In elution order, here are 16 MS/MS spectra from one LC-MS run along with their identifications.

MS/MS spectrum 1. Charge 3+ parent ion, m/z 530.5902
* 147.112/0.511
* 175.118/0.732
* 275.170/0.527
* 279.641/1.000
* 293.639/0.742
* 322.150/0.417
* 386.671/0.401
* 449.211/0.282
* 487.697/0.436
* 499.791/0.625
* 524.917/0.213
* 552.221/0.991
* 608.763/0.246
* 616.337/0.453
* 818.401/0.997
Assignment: REYHGESDELVGAK, 0.99
Molecular formula: C67H104N20O25
Precursor error: +0.4 ppm
Residues whose order the peaks leave open: R1-Y3, S7-D8, G12-A13
Peak annotations: 147.112 y1 | 275.170 y3 | 293.639 b4²⁺ | 322.150 b5²⁺ | 386.671 b6²⁺ | 449.211 b3 | 487.697 b8²⁺ | 524.917 prec-NH3³⁺ | 552.221 b9²⁺ | 608.763 b10²⁺

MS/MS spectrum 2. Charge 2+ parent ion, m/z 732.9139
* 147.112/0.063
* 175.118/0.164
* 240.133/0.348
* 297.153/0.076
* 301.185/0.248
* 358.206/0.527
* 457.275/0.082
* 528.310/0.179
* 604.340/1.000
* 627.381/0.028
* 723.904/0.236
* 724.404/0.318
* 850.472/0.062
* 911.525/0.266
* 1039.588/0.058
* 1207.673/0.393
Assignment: EKPAQGQVVAVGPGK, 0.99
Molecular formula: C64H109N19O20
Precursor error: +2.5 ppm
Residues whose order the peaks leave open: E1-K2, P3-A4, G6-V8, P13-G14
Peak annotations: 147.112 y1 | 240.133 b2-H2O | 297.153 internal-PAQ | 301.185 y3 | 358.206 y4 | 457.275 y5 | 528.310 y6 | 604.340 y13²⁺ | 627.381 y7 | 723.904 prec-H2O²⁺ | 724.404 prec-H2O²⁺ isotope | 911.525 y10 | 1039.588 y11 | 1207.673 y13

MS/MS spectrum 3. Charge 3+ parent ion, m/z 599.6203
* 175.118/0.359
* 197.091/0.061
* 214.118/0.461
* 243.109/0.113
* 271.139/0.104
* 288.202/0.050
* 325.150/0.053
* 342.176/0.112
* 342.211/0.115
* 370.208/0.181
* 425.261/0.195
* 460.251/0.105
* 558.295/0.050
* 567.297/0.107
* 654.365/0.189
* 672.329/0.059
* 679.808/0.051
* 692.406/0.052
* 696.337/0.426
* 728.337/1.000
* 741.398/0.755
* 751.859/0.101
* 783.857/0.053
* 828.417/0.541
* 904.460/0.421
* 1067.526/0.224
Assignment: VNQPSGM[+15.9949]YYSTQHLR, 0.99
Molecular formula: C77H117N23O25S
Precursor error: +4.4 ppm
Residues whose order the peaks leave open: V1-N2, S5-M7, T11-Q12
Peak annotations: 175.118 y1 | 197.091 b2-NH3 | 214.118 b2 | 243.109 internal-NQ | 288.202 y2 | 325.150 b3-NH3 | 342.176 b3 | 425.261 y3 | 654.365 y5 | 679.808 y11²⁺ | 696.337 y12-CH4SO²⁺ | 728.337 y12²⁺ | 741.398 y6 | 783.857 y13-NH3²⁺ | 904.460 y7 | 1067.526 y8

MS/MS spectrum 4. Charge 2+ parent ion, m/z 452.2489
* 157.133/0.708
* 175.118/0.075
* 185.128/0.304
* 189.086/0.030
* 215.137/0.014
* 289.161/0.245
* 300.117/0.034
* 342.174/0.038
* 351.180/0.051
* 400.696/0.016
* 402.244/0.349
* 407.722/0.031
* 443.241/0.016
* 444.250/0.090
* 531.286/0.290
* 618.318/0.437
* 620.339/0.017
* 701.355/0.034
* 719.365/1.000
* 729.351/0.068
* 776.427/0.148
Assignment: ALTSEIGGR, 0.99
Molecular formula: C37H66N12O14
Precursor error: +1.2 ppm
Residues whose order the peaks leave open: A1-L2
Peak annotations: 157.133 a2 | 175.118 y1 | 185.128 b2 | 189.086 internal-TS | 215.137 internal-LT | 289.161 y3 | 351.180 y7-H2O²⁺ | 402.244 y4 | 407.722 y8-H2O²⁺ | 443.241 prec-H2O²⁺ | 531.286 y5 | 618.318 y6 | 701.355 y7-H2O | 719.365 y7

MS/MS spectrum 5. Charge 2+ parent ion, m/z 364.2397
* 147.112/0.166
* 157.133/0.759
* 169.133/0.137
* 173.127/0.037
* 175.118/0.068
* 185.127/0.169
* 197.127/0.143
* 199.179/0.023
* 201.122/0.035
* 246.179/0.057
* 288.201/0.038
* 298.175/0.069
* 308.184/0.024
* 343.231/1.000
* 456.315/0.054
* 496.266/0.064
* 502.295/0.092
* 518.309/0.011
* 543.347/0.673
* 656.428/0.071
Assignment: ALSLPVK, 0.99
Molecular formula: C34H62N8O9
Precursor error: +1.2 ppm
Residues whose order the peaks leave open: none
Peak annotations: 147.112 y1 | 157.133 a2 | 169.133 internal-PV-CO | 173.127 internal-LS-CO | 185.127 b2 | 197.127 internal-PV | 201.122 internal-LS | 246.179 y2 | 298.175 internal-SLP | 343.231 y3 | 456.315 y4 | 543.347 y5 | 656.428 y6

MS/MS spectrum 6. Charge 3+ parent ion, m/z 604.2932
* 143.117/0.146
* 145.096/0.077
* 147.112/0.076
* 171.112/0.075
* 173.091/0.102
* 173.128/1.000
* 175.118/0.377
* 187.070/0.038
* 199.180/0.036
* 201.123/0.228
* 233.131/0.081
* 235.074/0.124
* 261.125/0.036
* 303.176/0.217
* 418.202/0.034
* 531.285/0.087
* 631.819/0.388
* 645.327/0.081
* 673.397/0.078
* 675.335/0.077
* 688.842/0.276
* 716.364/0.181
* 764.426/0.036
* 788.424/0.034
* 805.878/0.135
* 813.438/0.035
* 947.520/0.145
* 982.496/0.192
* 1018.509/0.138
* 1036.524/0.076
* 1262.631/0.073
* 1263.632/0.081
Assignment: SISM[+15.9949]NPFTDEGKEALR, 0.90
Molecular formula: C76H123N21O28S
Precursor error: +0.6 ppm
Residues whose order the peaks leave open: S1-I2, S3-M4, P6-F7, T8-E10, G11-L15
Peak annotations: 173.128 a2 | 175.118 y1 | 187.070 internal-EG | 201.123 b2 | 235.074 internal-SM[+15.9949] | 631.819 y11²⁺ | 673.397 y6 | 688.842 y12²⁺ | 805.878 y14²⁺ | 1018.509 y9 | 1262.631 y11 | 1263.632 y11 isotope

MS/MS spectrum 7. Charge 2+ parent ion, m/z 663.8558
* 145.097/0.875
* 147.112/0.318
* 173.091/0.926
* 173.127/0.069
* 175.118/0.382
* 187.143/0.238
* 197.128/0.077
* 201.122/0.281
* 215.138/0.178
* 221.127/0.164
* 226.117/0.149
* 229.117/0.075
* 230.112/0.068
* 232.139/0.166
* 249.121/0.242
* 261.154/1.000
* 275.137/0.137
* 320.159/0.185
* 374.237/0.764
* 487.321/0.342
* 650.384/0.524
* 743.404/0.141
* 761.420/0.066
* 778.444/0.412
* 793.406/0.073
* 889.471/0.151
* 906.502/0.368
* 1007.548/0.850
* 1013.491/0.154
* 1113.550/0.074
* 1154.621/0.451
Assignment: TAFTQQYIINK, 0.99
Molecular formula: C61H95N15O18
Precursor error: -0.7 ppm
Residues whose order the peaks leave open: T1-A2
Peak annotations: 145.097 a2 | 147.112 y1 | 173.091 b2 | 221.127 internal-FT-CO | 230.112 internal-TQ | 249.121 internal-FT | 261.154 y2 | 320.159 b3 | 374.237 y3 | 487.321 y4 | 650.384 y5 | 761.420 y6-NH3 | 778.444 y6 | 889.471 y7-NH3 | 906.502 y7 | 1007.548 y8 | 1154.621 y9

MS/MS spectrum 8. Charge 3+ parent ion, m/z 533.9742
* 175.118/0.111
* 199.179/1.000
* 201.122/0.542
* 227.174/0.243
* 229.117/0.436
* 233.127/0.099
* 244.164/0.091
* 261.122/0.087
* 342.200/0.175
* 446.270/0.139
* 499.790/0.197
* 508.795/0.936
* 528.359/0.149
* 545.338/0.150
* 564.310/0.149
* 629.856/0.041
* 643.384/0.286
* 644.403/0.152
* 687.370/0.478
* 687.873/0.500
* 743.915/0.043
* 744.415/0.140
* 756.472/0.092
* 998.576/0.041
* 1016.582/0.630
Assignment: ILDLEPYLDRKPK, 0.99
Molecular formula: C74H122N18O21
Precursor error: -1.5 ppm
Residues whose order the peaks leave open: L4-E5, P6-Y7, R10-K11, P12-K13
Peak annotations: 199.179 a2 | 201.122 internal-LD-CO | 227.174 b2 | 229.117 internal-LD | 233.127 internal-PY-CO | 244.164 y2 | 261.122 internal-PY | 342.200 b3 | 499.790 y8-H2O²⁺ | 508.795 y8²⁺ | 528.359 y4 | 564.310 y9-H2O²⁺ | 629.856 y10²⁺ | 643.384 y5 | 687.370 y11²⁺ | 687.873 y11²⁺ isotope | 743.915 y12²⁺ | 756.472 y6 | 998.576 y8-H2O | 1016.582 y8

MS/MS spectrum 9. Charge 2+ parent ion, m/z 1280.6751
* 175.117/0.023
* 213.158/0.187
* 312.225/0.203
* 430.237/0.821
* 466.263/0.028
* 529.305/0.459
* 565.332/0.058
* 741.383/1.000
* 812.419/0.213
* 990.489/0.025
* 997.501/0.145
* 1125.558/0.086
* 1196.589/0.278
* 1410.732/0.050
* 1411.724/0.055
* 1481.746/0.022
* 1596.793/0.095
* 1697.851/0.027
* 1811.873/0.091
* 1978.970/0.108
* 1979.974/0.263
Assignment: VLVVGNPANTNATIAQNAAPDVPASR, 0.99
Molecular formula: C109H182N34O37
Precursor error: -1.9 ppm
Residues whose order the peaks leave open: V1-L2, V4-N6, P7-N11, T13-I14, N17-A18, P20-D21, P23-S25
Peak annotations: 175.117 y1 | 213.158 b2 | 312.225 b3 | 430.237 y4 | 529.305 y5 | 565.332 b6-NH3 | 741.383 y7 | 812.419 y8 | 997.501 y10 | 1125.558 y11 | 1196.589 y12 | 1410.732 y14 | 1411.724 y14 isotope | 1481.746 y15 | 1978.970 y20

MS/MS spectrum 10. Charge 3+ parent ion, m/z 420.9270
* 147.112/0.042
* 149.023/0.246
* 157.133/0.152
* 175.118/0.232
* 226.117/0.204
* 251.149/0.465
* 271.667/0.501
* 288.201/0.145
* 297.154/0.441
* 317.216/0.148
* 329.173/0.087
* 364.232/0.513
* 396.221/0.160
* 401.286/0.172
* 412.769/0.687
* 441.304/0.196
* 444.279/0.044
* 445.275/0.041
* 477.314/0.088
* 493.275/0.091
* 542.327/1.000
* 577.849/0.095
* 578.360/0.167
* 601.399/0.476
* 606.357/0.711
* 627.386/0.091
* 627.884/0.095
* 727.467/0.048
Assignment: LHLLEIPQAVK, 0.99
Molecular formula: C59H101N15O15
Precursor error: -0.8 ppm
Residues whose order the peaks leave open: L1-H2, A9-V10
Peak annotations: 147.112 y1 | 226.117 internal-PQ | 251.149 b2 | 271.667 y5²⁺ | 297.154 internal-PQA | 317.216 y3 | 364.232 b3 | 396.221 internal-PQAV | 445.275 y4 | 477.314 b4 | 493.275 internal-HLLE | 542.327 y5 | 578.360 a5 | 606.357 b5

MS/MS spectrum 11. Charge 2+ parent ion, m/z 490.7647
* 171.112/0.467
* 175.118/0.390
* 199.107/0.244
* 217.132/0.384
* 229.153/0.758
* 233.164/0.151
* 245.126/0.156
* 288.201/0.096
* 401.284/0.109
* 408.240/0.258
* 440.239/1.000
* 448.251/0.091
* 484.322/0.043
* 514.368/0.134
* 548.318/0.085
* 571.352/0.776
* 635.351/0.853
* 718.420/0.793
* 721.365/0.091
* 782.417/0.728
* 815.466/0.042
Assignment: TPFSM[+15.9949]LLR, 0.99
Molecular formula: C44H73N11O12S
Precursor error: -1.3 ppm
Residues whose order the peaks leave open: none
Peak annotations: 171.112 a2 | 175.118 y1 | 199.107 b2 | 217.132 internal-PF-CO | 245.126 internal-PF | 288.201 y2 | 401.284 y3 | 408.240 y7-CH4SO²⁺ | 440.239 y7²⁺ | 484.322 y4-CH4SO | 548.318 y4 | 571.352 y5-CH4SO | 635.351 y5 | 718.420 y6-CH4SO | 782.417 y6 | 815.466 y7-CH4SO

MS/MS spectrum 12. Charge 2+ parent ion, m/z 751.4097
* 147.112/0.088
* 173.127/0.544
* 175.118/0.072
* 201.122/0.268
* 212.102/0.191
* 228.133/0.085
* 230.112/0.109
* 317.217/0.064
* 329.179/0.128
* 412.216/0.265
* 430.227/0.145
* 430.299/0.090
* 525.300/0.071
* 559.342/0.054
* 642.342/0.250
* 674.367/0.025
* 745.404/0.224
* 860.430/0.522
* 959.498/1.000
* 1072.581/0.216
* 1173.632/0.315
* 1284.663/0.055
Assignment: TVQTIVDADELGIK, 0.99
Molecular formula: C65H112N16O24
Precursor error: +0.9 ppm
Residues whose order the peaks leave open: T1-V2, G12-I13
Peak annotations: 147.112 y1 | 173.127 a2 | 201.122 b2 | 212.102 internal-QT-H2O | 228.133 internal-VQ | 230.112 internal-QT | 317.217 y3 | 329.179 b3 | 412.216 b4-H2O | 430.227 b4 | 430.299 y4 | 525.300 b5-H2O | 559.342 y5 | 642.342 y12-H2O²⁺ | 674.367 y6 | 745.404 y7 | 860.430 y8 | 959.498 y9 | 1072.581 y10 | 1173.632 y11 | 1284.663 y12-NH3

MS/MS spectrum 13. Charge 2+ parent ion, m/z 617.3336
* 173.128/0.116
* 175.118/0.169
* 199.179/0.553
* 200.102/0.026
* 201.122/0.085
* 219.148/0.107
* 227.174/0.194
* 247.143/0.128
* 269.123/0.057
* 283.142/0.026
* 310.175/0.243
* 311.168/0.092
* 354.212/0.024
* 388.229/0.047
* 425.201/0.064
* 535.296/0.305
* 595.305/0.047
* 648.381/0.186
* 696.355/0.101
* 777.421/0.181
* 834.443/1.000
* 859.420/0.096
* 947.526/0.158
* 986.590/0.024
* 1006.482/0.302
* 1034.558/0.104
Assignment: AGASLGEIFAAAR, 0.99
Molecular formula: C54H88N16O17
Precursor error: +1.1 ppm
Residues whose order the peaks leave open: A1-A3
Peak annotations: 173.128 internal-SL-CO | 175.118 y1 | 200.102 b3 | 201.122 internal-SL | 269.123 b4-H2O | 388.229 y4 | 535.296 y5 | 648.381 y6 | 777.421 y7 | 834.443 y8 | 947.526 y9 | 1034.558 y10

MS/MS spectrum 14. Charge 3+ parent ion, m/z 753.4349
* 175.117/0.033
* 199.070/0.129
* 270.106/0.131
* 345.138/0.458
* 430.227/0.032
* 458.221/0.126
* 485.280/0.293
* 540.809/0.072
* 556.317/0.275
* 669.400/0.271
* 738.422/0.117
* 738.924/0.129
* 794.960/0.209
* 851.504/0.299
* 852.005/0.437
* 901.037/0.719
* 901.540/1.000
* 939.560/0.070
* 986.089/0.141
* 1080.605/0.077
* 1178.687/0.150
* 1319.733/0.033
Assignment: DTAGIVLLRPAAPGTGVIAGGPVR, 0.99
Molecular formula: C100H172N30O29
Precursor error: -3.4 ppm
Residues whose order the peaks leave open: D1-A3, P10-A12, P13-V17, G20-V23
Peak annotations: 175.117 y1 | 199.070 b2-H2O | 270.106 b3-H2O | 345.138 b4 | 430.227 a5 | 458.221 b5 | 485.280 y5 | 540.809 y12²⁺ | 556.317 y6 | 669.400 y7 | 738.422 y16²⁺ | 738.924 y16²⁺ isotope | 794.960 y17²⁺ | 851.504 y18²⁺ | 852.005 y18²⁺ isotope | 901.037 y19²⁺ | 901.540 y19²⁺ isotope | 939.560 b9 | 986.089 y21²⁺ | 1080.605 y12 | 1178.687 b12 | 1319.733 y15

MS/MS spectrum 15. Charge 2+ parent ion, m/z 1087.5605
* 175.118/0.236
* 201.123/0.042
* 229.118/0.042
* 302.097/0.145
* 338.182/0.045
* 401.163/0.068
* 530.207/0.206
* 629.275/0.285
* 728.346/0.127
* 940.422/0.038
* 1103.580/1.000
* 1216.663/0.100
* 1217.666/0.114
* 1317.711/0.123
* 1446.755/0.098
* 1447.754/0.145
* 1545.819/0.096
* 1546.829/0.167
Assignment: DADVEVVETIPENQALIYR, 0.90
Molecular formula: C95H152N24O34
Precursor error: +7.4 ppm
Residues whose order the peaks leave open: D1-D3, P11-I17
Peak annotations: 175.118 y1 | 201.123 internal-VE-CO | 229.118 internal-VE | 302.097 b3 | 338.182 y2 | 401.163 b4 | 530.207 b5 | 629.275 b6 | 728.346 b7 | 940.422 b9-H2O | 1103.580 y9 | 1216.663 y10 | 1217.666 y10 isotope | 1317.711 y11 | 1446.755 y12 | 1447.754 y12 isotope | 1545.819 y13 | 1546.829 y13 isotope

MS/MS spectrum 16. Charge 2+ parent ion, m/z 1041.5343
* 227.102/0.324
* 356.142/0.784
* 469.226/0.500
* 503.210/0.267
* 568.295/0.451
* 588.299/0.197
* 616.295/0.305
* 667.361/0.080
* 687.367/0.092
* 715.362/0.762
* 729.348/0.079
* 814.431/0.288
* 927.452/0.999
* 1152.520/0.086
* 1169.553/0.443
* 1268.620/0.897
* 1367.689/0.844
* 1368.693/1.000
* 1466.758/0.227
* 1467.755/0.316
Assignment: FPEELVVVQNPTGGTFGYK, 0.90
Molecular formula: C97H144N22O29
Precursor error: +3.4 ppm
Residues whose order the peaks leave open: F1-E4, Q9-N10, P11-T12, G13-K19
Peak annotations: 227.102 internal-PE | 356.142 internal-PEE | 469.226 internal-PEEL | 503.210 b4 | 568.295 internal-PEELV | 588.299 a5 | 616.295 b5 | 667.361 internal-PEELVV | 687.367 a6 | 715.362 b6 | 729.348 y7 | 814.431 b7 | 927.452 y9 | 1152.520 y11-NH3 | 1169.553 y11 | 1268.620 y12 | 1367.689 y13 | 1368.693 y13 isotope | 1466.758 y14 | 1467.755 y14 isotope

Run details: Digestion of the proteins employed trypsin. The experiment used Q Exactive as its mass spectrometer.